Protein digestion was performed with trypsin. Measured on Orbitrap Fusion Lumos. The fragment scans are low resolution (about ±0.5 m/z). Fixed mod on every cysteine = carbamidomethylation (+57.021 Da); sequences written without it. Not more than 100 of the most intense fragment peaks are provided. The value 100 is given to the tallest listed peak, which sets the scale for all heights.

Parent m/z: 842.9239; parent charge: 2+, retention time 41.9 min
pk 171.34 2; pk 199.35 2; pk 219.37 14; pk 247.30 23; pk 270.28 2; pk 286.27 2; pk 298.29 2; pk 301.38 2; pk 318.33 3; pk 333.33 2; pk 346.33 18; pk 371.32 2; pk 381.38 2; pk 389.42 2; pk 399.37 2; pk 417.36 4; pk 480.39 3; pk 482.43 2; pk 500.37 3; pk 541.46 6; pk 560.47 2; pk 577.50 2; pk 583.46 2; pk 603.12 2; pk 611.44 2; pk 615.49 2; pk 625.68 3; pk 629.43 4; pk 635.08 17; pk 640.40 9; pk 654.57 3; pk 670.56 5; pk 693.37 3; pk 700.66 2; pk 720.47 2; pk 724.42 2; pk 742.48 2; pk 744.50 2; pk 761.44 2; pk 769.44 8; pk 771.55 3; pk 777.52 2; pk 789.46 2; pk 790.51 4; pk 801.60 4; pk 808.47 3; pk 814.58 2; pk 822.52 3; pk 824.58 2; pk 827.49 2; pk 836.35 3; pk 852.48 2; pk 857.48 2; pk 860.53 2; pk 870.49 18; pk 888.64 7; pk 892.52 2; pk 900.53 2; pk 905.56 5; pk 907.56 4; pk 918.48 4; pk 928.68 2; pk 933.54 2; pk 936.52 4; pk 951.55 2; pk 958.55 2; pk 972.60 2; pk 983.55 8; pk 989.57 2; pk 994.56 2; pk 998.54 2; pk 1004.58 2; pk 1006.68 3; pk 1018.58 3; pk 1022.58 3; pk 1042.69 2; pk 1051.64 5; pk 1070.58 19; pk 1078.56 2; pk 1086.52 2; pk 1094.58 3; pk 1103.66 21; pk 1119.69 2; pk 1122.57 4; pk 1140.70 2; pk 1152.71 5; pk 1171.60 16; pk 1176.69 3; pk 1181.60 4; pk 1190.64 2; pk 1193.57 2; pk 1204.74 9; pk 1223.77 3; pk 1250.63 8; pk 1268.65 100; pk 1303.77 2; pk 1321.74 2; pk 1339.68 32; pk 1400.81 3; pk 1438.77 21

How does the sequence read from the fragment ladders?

The precursor's neutral mass is 1683.833 Da, given m/z 842.9239 and charge 2+.

Starting from water plus a proton (19.018), the y series reads from the C-terminus:
y2 333.33: +314.31 = a gap that may be K/Q + W (this step gives no order)
y3 480.39: +147.06 = F
y4 640.40: +160.01 = C(+57.02)
y5 769.44: +129.04 = E
y6 870.49: +101.05 = T
y7 983.55: +113.06 = L/I
y8 1070.58: +87.03 = S
y9 1171.60: +101.02 = T
y10 1268.65: +97.05 = P
y11 1339.68: +71.03 = A
y12 1438.77: +99.09 = V
Remaining mass between the last y ion and MH+: 246.07 = a gap that may be D + M, or F + V, or M(+15.99) + V (this step gives no order)

b ions, from the N-terminus, starting at a proton (1.007):
b2 247.30: +246.29 = a gap that may be D + M, or F + V, or M(+15.99) + V (this step gives no order)
b3 346.33: +99.03 = V
b4 417.36: +71.03 = A

These steps get as far as [gap 246.29]VAPTSLTECF[gap 314.31], leaving the gaps open. L stands for leucine or isoleucine, which have the same mass.

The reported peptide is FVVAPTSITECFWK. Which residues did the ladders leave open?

FV weighs 246.137, for the gap of 246.29.
WK weighs 314.174, for the gap of 314.31.
Total: 1683.833 Da calculated, 1683.833 Da from the precursor.

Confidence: 99%
Assignments: 1268.65 = y10, 1339.68 = y11, 247.30 = b2, 1438.77 = y12, 1070.58 = y8, 346.33 = b3, 870.49 = y6, 635.08 = y10(2+), 1171.60 = y9, 219.37 = a2, 640.40 = y4, 983.55 = y7, 1250.63 = y10-H2O, 769.44 = y5, 888.64 = a9, 417.36 = b4, 318.33 = a3, 480.39 = y3, 333.33 = y2, 389.42 = a4, 1321.74 = y11-H2O, 399.37 = b4-H2O